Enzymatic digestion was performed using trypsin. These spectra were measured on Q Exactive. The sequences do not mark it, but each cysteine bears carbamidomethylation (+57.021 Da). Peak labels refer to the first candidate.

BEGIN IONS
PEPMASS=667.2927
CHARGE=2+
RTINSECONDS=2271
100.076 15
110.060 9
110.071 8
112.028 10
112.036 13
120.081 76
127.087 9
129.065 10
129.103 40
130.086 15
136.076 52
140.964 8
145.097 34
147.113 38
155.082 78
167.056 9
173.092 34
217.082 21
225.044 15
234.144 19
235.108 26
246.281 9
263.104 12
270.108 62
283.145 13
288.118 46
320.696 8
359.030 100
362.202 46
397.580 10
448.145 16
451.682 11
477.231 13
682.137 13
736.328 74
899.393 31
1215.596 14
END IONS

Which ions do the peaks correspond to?
147.113: y1 +K
234.144: y2 +S
362.202: y4 +GA
477.231: y5 +D
736.328: y8 +GAM
899.393: y9 +Y
173.092: b2 +AT
288.118: b3 +D
129.103: y1-H2O
130.086: y1-NH3
155.082: b2-H2O
270.108: b3-H2O
145.097: a2
129.065: int GA
217.082: int TD
235.108: int DF-CO
263.104: int DF
120.081: imm. F
136.076: imm. Y

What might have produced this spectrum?
ATDFYGAMDGASK
Probability: 99%
Other candidates: none

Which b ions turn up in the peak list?
b2 and b3.

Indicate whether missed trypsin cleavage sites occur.
None.